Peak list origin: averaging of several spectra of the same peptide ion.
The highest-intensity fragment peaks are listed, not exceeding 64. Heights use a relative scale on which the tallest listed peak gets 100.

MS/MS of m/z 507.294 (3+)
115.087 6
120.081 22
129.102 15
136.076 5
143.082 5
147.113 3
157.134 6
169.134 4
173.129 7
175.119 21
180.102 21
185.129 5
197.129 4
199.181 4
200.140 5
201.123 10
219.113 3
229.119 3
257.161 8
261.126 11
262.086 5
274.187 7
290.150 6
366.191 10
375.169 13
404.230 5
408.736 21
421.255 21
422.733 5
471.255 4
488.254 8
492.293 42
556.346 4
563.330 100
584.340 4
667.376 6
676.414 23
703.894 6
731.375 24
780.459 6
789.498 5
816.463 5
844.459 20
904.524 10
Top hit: IM[Oxidation]NLKDIIAAFVR
Probability: 0.99
Lower-ranked matches: nothing close
Molecular formula: C69H118N18O18S; Intensity explained: 82%; Source protein: DNA gyrase subunit A (gyrA, P0AES4); Location: 344-356; Organism: Escherichia coli; Order not fixed by the main ion series: none
Fragment assignments: y1 175.119 | y2 274.187 | y3 421.255 | y4 492.293 | y5 563.330 | y6 676.414 | y7 789.498 | y8 904.524 | y12^2 703.894 | b2 261.126 | b3 375.169 | b4 488.254 | b6 731.375 | b6^2 366.191 | b7 844.459 | b7^2 422.733 | y2-NH3 257.161 | y3-NH3 404.230 | b2-CH4SO 197.129 | b6-CH4SO 667.376 | b7-CH4SO 780.459 | a7 816.463 | int. AA-CO 115.087 | int. AA 143.082 | int. IA-CO 157.134 | int. IA 185.129 | int. DI-CO 201.123 | int. AF 219.113 | int. DI 229.119 | int. M[Oxidation]N 262.086 | int. AAF 290.150 | int. NLKD 471.255 | immonium F 120.081

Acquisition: The sample was prepared from Escherichia coli. Fragmentation = HCD.